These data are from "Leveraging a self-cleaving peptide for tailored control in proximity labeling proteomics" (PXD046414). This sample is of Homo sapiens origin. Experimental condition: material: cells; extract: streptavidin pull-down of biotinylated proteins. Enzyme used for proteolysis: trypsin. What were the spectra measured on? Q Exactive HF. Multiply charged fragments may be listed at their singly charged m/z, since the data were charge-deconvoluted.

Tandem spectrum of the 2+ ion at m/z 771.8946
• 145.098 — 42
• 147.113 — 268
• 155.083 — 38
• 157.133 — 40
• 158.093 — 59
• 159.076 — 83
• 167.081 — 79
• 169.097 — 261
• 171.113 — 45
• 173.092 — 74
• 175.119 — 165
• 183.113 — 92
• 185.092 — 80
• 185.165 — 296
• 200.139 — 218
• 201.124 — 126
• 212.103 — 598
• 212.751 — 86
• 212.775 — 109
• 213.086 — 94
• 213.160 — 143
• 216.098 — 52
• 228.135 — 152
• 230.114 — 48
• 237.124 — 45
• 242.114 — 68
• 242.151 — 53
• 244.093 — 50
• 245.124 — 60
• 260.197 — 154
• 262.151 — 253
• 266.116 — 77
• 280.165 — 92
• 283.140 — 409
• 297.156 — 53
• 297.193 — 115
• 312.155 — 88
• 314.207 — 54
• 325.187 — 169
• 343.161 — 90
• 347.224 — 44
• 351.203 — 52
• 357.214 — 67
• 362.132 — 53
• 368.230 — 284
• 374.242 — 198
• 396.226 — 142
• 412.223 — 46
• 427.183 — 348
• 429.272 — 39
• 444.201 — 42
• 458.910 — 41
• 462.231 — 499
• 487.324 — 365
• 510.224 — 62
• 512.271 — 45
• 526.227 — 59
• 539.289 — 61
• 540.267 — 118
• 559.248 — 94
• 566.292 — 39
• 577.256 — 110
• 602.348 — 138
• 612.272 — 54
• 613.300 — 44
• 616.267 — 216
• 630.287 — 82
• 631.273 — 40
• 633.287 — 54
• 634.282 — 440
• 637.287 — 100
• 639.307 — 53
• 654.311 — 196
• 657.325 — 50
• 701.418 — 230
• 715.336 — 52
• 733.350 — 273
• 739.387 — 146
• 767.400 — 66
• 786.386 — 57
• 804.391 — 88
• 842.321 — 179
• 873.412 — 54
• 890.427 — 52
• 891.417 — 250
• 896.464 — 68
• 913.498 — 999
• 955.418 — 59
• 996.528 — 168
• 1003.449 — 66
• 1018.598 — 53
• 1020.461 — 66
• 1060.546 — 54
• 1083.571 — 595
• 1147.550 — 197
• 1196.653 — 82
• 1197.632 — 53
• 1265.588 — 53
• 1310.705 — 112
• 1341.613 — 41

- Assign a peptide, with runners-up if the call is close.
  #1 APNISM[Oxidation]PDVDLNLK, 0.99

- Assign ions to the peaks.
  m/z 147.113: y1
m/z 169.097: b2
m/z 260.197: y2
m/z 266.116: b3-NH3
m/z 283.140: b3
m/z 312.155: int. PDV
m/z 325.187: int. PNI
m/z 343.161: int. DLN
m/z 357.214: y3-NH3
m/z 368.230: a4
m/z 374.242: y3
m/z 396.226: b4
m/z 427.183: int. PDVD
m/z 487.324: y4
m/z 540.267: int. PDVDL
m/z 566.292: b6-CH4SO
m/z 602.348: y5
m/z 612.272: b6-H2O
m/z 630.287: b6
m/z 654.311: int. PDVDLN
m/z 701.418: y6
m/z 896.464: y8-NH3
m/z 913.498: y8
m/z 1060.546: y9
m/z 1083.571: y10-CH4SO
m/z 1196.653: y11-CH4SO
m/z 1265.588: b12-H2O

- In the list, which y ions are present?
  y1, y2, y3, y4, y5, y6, y8 and y9.

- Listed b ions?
  b2, b3, b4 and b6.

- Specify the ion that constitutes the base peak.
  The ion y8 accounts for m/z 913.498: the last 8 residues (PDVDLNLK), charge 1+.